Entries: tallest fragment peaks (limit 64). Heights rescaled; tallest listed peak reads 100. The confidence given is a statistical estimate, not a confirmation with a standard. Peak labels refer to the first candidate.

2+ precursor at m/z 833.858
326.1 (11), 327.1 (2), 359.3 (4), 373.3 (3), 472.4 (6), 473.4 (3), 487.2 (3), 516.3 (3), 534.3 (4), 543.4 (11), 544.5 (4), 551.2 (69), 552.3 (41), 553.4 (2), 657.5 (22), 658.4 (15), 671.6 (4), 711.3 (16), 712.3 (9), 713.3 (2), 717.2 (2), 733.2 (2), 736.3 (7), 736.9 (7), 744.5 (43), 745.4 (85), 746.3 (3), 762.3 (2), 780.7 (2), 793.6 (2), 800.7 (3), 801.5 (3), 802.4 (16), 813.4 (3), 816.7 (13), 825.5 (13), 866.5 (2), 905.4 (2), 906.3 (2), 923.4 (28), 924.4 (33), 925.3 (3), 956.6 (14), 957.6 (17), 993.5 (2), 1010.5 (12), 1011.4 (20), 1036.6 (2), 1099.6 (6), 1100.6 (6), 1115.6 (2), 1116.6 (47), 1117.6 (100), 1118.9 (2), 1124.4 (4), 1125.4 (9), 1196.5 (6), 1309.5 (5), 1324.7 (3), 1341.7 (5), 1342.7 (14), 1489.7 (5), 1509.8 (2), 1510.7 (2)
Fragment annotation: {"y4": 551.2, "b8": 1116.6, "b5": 744.5, "y7": 923.4, "b4": 657.5, "y5": 711.3, "b7": 956.6, "y8": 1010.5, "b3": 543.4, "y2": 326.1, "y5 13C": 712.3, "b8-NH3": 1099.6, "b2": 472.4, "b10": 1341.7, "b1": 359.3, "y9": 1124.4, "y4-NH3": 534.3, "b3 13C": 544.5, "b10-NH3": 1324.7, "b2 13C": 473.4, "y8-NH3": 993.5, "y7-NH3": 906.3, "y7-H2O": 905.4}
Interpretation: [TMT6plex]-ELANSPDC[Carbamidomethyl]PQM[Oxidation]C[Carbamidomethyl] 99%
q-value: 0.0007 | Protein match: Phosphatidylinositol transfer protein beta isoform (PITPNB, P48739) | Neutral mass: 1665.701 Da | Order taken from the database: P6-D7, P9-Q10, M11-C12

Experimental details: Sampled organism(s): Homo sapiens. Conditions of this sample: run type: fraction series; strain: Jurkat; material: cells; health: T-cell acute lymphoblastic leukemia cell line; time: 4 hours; tmt channels: vehicle (DMSO) x3, ALV1 1 µM, ALV2 1 µM; fraction: 16. The protease here was trypsin. Peptides were fragmented with CID and the spectra were recorded on Orbitrap Fusion Lumos. Expect fragment mass errors of up to 0.5 m/z.